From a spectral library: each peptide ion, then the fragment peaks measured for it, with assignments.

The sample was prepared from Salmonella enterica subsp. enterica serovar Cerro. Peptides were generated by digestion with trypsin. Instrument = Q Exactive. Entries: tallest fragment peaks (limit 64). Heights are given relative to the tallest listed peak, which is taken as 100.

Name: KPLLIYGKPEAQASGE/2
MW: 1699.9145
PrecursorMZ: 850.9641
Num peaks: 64
129.102 52
141.102 19
143.082 14
148.060 17 y1
169.097 51
183.149 35 internal-PL-CO
199.107 17 internal-PE-CO
200.103 30 internal-AQ
205.082 34 y2
209.128 16 b2-NH3
211.144 61 internal-PL
226.119 32
226.155 51 b2
227.102 42 internal-PE
227.175 15 internal-LL
240.134 58
292.114 20 y3
297.155 31
298.137 36 internal-PEA
304.201 17
311.171 36
321.228 68 b3-H2O
324.227 84 internal-PLL
339.238 65 b3
363.151 17 y4
426.197 34 internal-PEAQ
430.716 17
437.311 28 internal-PLLI
452.322 100 b4
491.208 16 y5
497.235 20 internal-PEAQA
510.266 18
529.270 17
537.411 26 a5
565.406 100 b5
600.376 15 internal-PLLIY
607.316 18
614.375 17
705.405 16 b13²⁺
705.909 22 b13²⁺+i
728.467 47 b6
749.427 18
774.381 16
785.487 29 b7
788.340 87 y8
841.953 28 p-H2O²⁺
842.456 42 p-NH3²⁺
845.411 22
889.439 15
913.586 48 b8
916.437 17 y9
973.452 45 y10
974.468 15
1056.536 39
1057.537 66
1136.521 75 y11
1210.717 21 b11
1249.601 46 y12
1362.691 29 y13
1363.673 22
1367.691 17
1368.708 17
1475.766 15 y14
1572.813 21 y15
Reliability: secure, 99%

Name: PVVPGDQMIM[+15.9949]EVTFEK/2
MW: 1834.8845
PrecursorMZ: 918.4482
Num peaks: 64
129.102 6 y1-H2O
130.087 5 y1-NH3
136.076 7
147.113 7 y1
155.082 3 internal-PG
159.092 2
169.134 50 a2
175.119 7
197.129 100 b2
201.123 2 internal-VT
242.150 2
243.133 2
258.145 6 y2-H2O
268.108 2
270.108 10 internal-PGD
276.155 4 y2
277.085 1 internal-M[+15.9949]E
283.144 5
285.134 6
296.197 26 b3
369.177 3 internal-VPGD
398.165 8 internal-PGDQ
423.224 6 y3
453.211 3
524.273 10 y4
529.209 9 internal-PGDQM
614.294 3
623.341 4 y5
642.292 10 internal-PGDQMI
738.857 14 y13-CH4SO²⁺
752.382 5 y6
762.351 3
770.853 28 y13²⁺
788.389 4 y14-CH4SO²⁺
789.328 4
802.411 2
820.389 6 y14²⁺
835.422 9 y7-CH4SO
888.497 2
899.419 7 y7
948.499 3 y8-CH4SO
953.442 3
959.455 4
1012.498 6 y8
1017.440 10
1043.575 2
1079.546 5 y9-CH4SO
1100.489 2
1118.508 2
1143.532 3 y9
1207.599 2 y10-CH4SO
1265.588 1
1271.597 2 y10
1354.714 3
1366.632 2
1379.655 4 y12-CH4SO
1394.581 3
1400.700 2
1443.652 4 y12
1444.689 3
1476.702 24 y13-CH4SO
1522.681 2 y13-H2O
1540.702 29 y13
1633.779 4
Reliability: secure, 98%